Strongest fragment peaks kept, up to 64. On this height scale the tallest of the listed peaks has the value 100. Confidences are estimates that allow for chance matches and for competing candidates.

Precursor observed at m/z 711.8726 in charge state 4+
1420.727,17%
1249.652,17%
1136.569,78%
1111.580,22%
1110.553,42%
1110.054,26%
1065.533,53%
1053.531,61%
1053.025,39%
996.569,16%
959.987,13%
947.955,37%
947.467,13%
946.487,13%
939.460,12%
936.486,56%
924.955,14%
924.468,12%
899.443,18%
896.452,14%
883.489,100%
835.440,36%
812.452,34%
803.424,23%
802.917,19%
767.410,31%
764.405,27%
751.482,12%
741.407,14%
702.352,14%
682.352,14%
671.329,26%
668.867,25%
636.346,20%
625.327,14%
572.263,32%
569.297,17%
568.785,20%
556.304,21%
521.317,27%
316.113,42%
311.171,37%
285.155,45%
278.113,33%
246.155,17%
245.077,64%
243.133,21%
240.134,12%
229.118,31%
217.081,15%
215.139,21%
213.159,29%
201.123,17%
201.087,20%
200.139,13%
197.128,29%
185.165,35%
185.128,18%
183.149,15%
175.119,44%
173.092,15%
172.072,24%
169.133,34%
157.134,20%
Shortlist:
1) LVVKADDAAIDEALGNLAETAQDFKAR, 99%
Modifications: none | Chemical formula: C123H202N34O43 | Calculated monoisotopic mass: 2843.4665 Da | Mass error: -1.8 ppm | Bond coverage: 21 of 26 | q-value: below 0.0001 | Taxon: Ruegeria pomeroyi | Stretches of unproven order: L1-V2, V3-D6, F24-K25
Annotation: 883.489 -> b9; 1136.569 -> y10; 245.077 -> internal DE; 936.486 -> y8; 1065.533 -> y9; 285.155 -> internal LGN; 175.119 -> y1; 1110.553 -> y21^2+ 13C; 316.113 -> internal DEA; 835.440 -> y7; 185.165 -> a2; 812.452 -> b8; 767.410 -> y14^2+; 229.118 -> internal ID; 213.159 -> b2; 521.317 -> y4; 764.405 -> y6; 1110.054 -> y21^2+; 172.072 -> internal GN; 803.424 -> y15^2+ 13C; 556.304 -> b11^2+; 568.785 -> y10^2+; 201.087 -> internal EA; 157.134 -> internal AI-CO; 636.346 -> y5; 802.917 -> y15^2+; 185.128 -> internal AI; 1249.652 -> y11; 1420.727 -> y13; 246.155 -> y2; 201.123 -> internal ID-CO; 996.569 -> b10; 217.081 -> internal DE-CO; 173.092 -> internal TA; 625.327 -> y11^2+; 741.407 -> b7; 702.352 -> y13-NH3^2+; 924.955 -> y17^2+; 682.352 -> y12^2+; 946.487 -> b19-NH3^2+; 200.139 -> internal KA

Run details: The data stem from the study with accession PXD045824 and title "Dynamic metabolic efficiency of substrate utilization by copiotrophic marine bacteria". The study covers Alteromonas macleodii and Ruegeria pomeroyi DSS-3. Experimental condition: strain: DSS-3; material: cells; medium: glucose + acetate. Digested with trypsin. Instrument used: Orbitrap Fusion.